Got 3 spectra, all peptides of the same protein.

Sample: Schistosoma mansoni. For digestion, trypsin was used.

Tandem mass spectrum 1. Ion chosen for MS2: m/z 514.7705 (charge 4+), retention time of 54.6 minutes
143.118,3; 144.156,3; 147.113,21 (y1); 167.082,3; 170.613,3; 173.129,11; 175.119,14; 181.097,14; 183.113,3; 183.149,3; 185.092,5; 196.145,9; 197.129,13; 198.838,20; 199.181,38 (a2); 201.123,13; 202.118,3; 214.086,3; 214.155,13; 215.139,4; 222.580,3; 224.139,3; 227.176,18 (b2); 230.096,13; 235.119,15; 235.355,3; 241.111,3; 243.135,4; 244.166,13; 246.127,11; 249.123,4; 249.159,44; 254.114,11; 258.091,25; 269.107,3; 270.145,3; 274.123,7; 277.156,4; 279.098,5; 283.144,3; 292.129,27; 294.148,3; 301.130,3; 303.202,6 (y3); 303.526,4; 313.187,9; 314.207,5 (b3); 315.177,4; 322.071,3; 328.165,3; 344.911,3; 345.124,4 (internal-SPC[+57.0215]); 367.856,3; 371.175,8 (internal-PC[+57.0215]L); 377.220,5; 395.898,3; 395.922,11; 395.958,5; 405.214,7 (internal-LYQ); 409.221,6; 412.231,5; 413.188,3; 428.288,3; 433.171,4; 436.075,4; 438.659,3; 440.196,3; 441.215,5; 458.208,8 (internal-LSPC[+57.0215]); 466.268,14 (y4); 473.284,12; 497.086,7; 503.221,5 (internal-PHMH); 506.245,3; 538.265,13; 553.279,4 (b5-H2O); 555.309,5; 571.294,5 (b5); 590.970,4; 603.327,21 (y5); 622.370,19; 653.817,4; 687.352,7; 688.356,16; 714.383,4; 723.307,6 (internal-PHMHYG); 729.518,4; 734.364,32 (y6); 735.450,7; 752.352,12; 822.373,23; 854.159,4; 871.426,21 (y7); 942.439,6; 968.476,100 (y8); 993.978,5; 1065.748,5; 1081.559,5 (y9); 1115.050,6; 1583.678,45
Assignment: LLSPC[+57.0215]LYQLPHMHYGVK
ID confidence: 99%

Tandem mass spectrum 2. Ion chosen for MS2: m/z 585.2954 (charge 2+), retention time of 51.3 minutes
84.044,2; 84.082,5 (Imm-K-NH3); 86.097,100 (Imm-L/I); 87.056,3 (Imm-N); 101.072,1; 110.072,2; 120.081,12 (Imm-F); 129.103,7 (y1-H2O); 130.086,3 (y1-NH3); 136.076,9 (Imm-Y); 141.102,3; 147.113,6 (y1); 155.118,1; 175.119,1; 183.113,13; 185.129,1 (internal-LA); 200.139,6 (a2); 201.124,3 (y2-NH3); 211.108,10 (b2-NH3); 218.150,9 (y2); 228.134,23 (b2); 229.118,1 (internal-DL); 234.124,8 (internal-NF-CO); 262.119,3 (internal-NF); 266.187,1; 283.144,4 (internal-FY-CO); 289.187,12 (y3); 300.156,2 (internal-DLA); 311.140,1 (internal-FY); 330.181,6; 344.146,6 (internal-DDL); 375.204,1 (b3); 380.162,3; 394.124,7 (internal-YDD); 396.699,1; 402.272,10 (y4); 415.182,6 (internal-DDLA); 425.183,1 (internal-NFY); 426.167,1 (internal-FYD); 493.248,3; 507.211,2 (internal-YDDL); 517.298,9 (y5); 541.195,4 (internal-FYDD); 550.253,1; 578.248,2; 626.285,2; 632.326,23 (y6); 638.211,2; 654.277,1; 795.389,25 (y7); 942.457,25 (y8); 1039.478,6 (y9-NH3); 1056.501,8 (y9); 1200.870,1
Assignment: INFYDDLAAK
ID confidence: 99%

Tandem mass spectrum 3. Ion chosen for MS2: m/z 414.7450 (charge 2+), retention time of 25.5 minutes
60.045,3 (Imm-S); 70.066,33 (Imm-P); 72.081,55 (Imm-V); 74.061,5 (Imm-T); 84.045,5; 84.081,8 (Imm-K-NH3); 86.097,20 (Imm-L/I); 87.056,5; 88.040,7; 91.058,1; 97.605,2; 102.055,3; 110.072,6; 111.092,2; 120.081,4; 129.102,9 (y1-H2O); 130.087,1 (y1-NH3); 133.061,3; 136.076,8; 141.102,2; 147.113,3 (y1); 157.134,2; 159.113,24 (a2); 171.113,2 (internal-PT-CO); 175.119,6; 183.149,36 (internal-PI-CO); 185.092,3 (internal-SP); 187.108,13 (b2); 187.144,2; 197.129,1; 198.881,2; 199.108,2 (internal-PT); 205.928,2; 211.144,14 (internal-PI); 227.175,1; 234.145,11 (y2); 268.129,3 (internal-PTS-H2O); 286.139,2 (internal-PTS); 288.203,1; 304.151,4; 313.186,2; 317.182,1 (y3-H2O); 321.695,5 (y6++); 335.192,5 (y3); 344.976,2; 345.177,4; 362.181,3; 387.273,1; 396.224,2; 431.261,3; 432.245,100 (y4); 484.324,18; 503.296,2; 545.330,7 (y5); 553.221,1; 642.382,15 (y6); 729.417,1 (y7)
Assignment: VSPIPTSK
ID confidence: 99%

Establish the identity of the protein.
Lysine--tRNA ligase (A0A3Q0KK01).

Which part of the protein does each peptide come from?
LLSPCLYQLPHMHYGVK (165-181), INFYDDLAAK (354-363), VSPIPTSK (598-605).

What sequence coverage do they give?
6% of the sequence (35 out of 634 residues).